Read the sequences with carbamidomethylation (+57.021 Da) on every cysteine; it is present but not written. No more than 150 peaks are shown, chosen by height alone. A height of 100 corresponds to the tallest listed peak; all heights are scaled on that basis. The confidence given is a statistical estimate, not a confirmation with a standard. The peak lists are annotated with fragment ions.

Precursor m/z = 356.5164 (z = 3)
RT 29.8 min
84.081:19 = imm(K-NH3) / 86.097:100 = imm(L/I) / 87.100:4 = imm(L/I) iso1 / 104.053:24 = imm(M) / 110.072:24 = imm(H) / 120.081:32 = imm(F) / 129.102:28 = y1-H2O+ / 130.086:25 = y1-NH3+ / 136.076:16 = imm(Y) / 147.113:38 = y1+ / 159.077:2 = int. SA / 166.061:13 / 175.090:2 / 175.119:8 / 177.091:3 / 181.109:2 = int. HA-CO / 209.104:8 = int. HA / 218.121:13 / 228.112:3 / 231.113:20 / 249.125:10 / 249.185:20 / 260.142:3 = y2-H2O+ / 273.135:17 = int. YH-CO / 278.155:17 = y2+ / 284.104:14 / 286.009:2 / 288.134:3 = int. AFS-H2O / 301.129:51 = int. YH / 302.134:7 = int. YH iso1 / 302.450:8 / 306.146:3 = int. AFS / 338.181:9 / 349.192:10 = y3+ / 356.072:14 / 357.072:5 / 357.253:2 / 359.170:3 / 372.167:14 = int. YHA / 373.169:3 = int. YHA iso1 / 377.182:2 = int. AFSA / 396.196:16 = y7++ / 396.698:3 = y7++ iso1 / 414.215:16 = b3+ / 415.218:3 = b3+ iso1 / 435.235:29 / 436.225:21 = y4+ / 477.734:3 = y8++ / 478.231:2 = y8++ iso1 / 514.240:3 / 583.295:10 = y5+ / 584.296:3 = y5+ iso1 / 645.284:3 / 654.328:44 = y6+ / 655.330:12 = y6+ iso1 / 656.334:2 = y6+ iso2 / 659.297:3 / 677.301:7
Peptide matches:
* LYHAFSAMK: 0.99
Molecular formula: C50H74N12O12S
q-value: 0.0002
Source protein: Plasma protease C1 inhibitor (SERPING1, P05155)
Taxon: Homo sapiens
Residues the ladder does not order: none

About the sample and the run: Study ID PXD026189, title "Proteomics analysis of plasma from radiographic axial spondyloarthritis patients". The sample analysed here came from Homo sapiens. Sample details: material: depleted plasma; time: baseline; treatment: none (pre-treatment); clinical group: axial spondyloarthritis, non-responder. Protease used: trypsin. Spectra were acquired on Q Exactive HF.